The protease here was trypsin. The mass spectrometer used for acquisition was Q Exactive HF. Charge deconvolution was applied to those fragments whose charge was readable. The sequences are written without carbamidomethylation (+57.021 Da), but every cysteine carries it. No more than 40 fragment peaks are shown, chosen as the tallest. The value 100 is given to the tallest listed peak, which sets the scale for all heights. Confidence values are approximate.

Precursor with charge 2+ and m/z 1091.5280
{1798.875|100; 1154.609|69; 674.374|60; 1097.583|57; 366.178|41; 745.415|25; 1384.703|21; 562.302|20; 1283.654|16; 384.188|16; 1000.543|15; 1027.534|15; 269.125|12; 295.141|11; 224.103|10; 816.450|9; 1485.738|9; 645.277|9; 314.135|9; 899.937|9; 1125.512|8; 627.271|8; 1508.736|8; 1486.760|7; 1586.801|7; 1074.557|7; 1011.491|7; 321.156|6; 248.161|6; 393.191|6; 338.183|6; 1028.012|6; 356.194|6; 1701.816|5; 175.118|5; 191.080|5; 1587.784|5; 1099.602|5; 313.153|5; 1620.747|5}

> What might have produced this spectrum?
AGPSAPDTTTEGPPSAAPTDLTK (firm)

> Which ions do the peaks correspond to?
1798.88 (y18), 1154.61 (y12), 674.37 (y6), 1097.58 (y11), 366.18 (b5-H2O), 745.42 (y7), 1384.70 (y14), 1283.65 (y13), 384.19 (b5), 1000.54 (y10), 295.14 (b4-H2O), 816.45 (y8), 1485.74 (y15), 645.28 (int(PDTTTE)), 314.14 (int(PDT)), 899.94 (y18(2+)), 1586.80 (y16), 248.16 (y2), 356.19 (a5), 1701.82 (y17), 313.15 (b4)

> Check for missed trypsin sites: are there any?
No missed sites.